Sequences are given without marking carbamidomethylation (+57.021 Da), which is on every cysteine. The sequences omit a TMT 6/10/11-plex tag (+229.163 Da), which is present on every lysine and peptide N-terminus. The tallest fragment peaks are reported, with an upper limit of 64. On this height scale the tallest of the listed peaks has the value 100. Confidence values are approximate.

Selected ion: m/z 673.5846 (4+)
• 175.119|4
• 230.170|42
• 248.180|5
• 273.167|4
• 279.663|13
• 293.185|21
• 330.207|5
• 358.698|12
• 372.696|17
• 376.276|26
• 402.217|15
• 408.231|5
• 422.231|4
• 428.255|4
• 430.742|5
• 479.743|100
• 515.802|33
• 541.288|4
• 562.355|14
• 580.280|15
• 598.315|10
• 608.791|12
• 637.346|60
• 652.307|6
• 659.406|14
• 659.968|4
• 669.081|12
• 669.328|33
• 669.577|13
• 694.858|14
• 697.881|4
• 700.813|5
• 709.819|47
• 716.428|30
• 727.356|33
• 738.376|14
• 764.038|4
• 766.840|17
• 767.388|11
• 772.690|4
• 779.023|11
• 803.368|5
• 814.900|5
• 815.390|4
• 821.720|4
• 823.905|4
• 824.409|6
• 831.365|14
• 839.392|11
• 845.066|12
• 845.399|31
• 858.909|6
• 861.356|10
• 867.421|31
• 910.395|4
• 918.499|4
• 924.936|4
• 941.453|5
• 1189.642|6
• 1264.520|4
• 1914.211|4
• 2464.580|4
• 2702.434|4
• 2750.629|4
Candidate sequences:
1. GDRGEVDSNGSDGGEASRGPWK (99%)
Mods: only the fixed ones | Formula: C105[13C]8H177N33[15N]2O41 | Precursor error: +1.6 ppm | Bonds covered: 17 of 21 | From protein: Lysine-specific demethylase 3B (KDM3B, Q7LBC6) | Protein positions: 304-325 | Order taken from the database: G1-D2, G4-E5, A16-S17
Annotated peaks: cleaved tag 230.17; y2-NH3++ 273.17; b3++ 279.66; y3++ 330.21; b5++ 372.70; y1 376.28; b2 402.22; b6++ 422.23; y5-NH3++ 428.26; b7++ 479.74; y7++ 515.80; b3-NH3 541.29; y2 562.36; b9++ 580.28; b4-NH3 598.32; b10++ 608.79; y10++ 637.35; b11++ 652.31; y3 659.41; precursor-H2O++++ 669.08; precursor-NH3++++ 669.33; precursor-NH3++++ 13C 669.58; y11++ 694.86; b12-H2O++ 700.81; b12++ 709.82; y4 716.43; b5-NH3 727.36; y12++ 738.38; y20+++ 764.04; b14++ 766.84; b21+++ 772.69; y14-H2O++ 814.90; y14-NH3++ 815.39; y14++ 823.91; y14++ 13C 824.41; b15++ 831.37; y15-NH3++ 858.91; y15++ 867.42; b17++ 910.40; y16++ 924.94; b7-NH3 941.45

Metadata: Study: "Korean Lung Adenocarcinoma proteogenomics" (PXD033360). Derived from Homo sapiens. Recorded for this sample: material: lung tissue; clinical group: never-smoker lung adenocarcinoma without EGFR or ALK alteration; extract: tryptic peptides, high-pH reversed-phase fraction, global proteome; fraction: 23. Enzyme used for proteolysis: trypsin. The spectra come from Q Exactive, and fragmentation was by HCD.